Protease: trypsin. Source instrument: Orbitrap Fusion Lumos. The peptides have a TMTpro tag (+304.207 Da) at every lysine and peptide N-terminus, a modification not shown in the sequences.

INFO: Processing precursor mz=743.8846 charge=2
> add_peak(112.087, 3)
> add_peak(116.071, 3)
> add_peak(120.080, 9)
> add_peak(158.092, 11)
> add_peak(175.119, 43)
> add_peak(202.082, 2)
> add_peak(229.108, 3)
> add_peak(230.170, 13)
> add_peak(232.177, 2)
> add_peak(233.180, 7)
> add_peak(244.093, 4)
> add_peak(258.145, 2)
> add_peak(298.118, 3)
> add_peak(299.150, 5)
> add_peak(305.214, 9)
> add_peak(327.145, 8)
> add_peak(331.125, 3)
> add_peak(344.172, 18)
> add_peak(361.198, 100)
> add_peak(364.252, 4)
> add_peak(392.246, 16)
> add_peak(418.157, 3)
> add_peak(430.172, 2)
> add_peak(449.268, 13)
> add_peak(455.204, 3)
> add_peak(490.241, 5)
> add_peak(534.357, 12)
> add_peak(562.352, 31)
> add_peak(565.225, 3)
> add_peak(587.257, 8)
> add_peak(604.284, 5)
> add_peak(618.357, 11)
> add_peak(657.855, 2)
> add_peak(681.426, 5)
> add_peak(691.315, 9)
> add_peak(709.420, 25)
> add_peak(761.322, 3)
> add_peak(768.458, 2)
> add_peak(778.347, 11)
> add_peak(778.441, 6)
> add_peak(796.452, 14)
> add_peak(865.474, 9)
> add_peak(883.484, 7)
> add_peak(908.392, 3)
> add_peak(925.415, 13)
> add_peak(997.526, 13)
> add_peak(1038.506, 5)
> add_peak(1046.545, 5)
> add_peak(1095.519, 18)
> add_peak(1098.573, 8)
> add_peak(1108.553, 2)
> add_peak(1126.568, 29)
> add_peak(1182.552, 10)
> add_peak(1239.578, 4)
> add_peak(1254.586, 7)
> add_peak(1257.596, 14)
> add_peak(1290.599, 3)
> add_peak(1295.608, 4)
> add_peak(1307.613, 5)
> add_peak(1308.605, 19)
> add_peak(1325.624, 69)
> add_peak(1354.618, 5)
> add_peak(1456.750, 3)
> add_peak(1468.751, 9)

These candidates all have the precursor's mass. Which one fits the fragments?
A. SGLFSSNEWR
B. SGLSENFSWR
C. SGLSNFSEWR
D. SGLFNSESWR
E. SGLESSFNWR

Option: A; peptide: SGLFSSNEWR.

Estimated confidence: 99%
What each peak is:
175.119  y1
361.198  y2
490.241  y3
604.284  y4
691.315  y5
778.347  y6
925.415  y7
1038.506  y8
1095.519  y9
392.246  b1
449.268  b2
562.352  b3
709.420  b4
796.452  b5
883.484  b6
997.526  b7
1126.568  b8
158.092  y1-17
344.172  y2-17
587.257  y4-17
761.322  y6-17
908.392  y7-17
778.441  b5-18
865.474  b6-18
1108.553  b8-18
364.252  a1
534.357  a3
681.426  a4
768.458  a5
1098.573  a8
202.082  internal-SN
244.093  internal-NE
331.125  internal-SNE
418.157  internal-SSNE
430.172  internal-NEW
112.087  Imm-R-17
120.080  Imm-F
305.214  tag ion